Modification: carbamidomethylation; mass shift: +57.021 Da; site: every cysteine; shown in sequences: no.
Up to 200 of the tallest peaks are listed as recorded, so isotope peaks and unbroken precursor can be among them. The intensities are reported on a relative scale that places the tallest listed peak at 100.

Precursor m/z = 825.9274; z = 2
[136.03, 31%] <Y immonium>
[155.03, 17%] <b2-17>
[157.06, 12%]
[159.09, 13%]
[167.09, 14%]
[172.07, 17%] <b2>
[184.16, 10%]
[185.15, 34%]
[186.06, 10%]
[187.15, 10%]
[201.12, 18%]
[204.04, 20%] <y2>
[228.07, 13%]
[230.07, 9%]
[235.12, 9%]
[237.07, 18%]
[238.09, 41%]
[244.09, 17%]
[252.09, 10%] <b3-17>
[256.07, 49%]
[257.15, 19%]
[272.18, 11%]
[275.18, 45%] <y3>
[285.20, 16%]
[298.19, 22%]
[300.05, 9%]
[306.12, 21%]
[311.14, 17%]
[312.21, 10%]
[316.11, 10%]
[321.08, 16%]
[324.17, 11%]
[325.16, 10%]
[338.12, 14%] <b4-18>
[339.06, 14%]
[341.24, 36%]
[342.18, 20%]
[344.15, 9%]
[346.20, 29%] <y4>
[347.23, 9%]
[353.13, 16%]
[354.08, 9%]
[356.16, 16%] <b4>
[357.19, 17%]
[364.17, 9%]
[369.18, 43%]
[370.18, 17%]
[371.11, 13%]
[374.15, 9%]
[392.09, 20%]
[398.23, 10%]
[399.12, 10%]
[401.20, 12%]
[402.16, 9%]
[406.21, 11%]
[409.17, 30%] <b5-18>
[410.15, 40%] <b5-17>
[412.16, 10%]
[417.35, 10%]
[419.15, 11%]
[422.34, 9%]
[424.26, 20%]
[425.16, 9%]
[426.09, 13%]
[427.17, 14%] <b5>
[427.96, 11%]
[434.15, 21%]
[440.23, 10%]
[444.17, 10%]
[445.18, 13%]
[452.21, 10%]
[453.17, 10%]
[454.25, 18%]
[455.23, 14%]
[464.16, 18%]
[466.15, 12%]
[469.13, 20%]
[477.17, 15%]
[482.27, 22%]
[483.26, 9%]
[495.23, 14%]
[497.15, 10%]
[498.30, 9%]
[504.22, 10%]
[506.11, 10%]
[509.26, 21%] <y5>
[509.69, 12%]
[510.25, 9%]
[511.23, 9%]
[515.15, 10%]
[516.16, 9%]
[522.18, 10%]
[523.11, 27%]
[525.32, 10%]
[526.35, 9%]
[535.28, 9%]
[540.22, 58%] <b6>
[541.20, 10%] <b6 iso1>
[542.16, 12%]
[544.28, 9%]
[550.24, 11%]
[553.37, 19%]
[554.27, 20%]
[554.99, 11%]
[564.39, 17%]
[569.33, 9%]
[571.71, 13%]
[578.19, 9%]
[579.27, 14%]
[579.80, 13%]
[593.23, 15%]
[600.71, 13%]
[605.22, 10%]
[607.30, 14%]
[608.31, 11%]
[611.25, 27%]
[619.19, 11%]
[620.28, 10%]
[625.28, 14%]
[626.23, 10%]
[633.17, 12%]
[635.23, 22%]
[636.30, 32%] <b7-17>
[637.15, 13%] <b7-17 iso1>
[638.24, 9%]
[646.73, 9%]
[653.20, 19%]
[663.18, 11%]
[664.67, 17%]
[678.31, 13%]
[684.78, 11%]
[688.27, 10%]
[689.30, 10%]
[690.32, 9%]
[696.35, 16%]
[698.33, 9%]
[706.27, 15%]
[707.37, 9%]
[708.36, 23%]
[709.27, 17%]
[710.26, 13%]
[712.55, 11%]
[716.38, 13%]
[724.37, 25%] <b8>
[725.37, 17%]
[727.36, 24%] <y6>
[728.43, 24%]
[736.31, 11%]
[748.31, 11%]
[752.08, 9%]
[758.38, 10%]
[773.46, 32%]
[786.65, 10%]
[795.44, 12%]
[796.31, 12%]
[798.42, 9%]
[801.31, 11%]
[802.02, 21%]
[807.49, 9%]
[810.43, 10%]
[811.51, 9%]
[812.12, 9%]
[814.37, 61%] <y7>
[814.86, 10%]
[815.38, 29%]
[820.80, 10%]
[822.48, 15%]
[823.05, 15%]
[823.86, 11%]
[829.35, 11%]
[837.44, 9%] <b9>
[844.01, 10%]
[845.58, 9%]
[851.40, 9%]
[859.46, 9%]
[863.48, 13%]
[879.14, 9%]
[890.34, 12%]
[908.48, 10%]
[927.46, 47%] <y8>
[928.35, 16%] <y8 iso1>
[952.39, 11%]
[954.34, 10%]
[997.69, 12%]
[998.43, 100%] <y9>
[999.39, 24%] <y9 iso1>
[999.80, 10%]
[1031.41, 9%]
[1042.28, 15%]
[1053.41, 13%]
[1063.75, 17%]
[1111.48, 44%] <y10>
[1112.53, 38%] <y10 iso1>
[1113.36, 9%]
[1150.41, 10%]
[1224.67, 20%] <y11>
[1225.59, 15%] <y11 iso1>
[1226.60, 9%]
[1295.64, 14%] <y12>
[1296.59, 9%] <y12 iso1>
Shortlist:
  GNPSALLALSW(+31.99)YAAGK: fairly high, 90%
Monoisotopic mass: 1649.8413 Da | Precursor mass error: -0.7 ppm | Matched intensity: 27% | Cleavages seen: 12 of 15 | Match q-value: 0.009 | Taxon: Trichodesmium erythraeum | Residues the ladder does not order: G1-N2, P3-S4, G15-K16

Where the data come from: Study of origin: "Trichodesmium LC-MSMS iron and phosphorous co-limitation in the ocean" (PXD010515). The sample was sourced from Trichodesmium erythraeum IMS101. Experimental condition: strain: IMS101. Protein cleavage by trypsin. The instrument used was Orbitrap Fusion. Fragment tolerance: 0.5 m/z.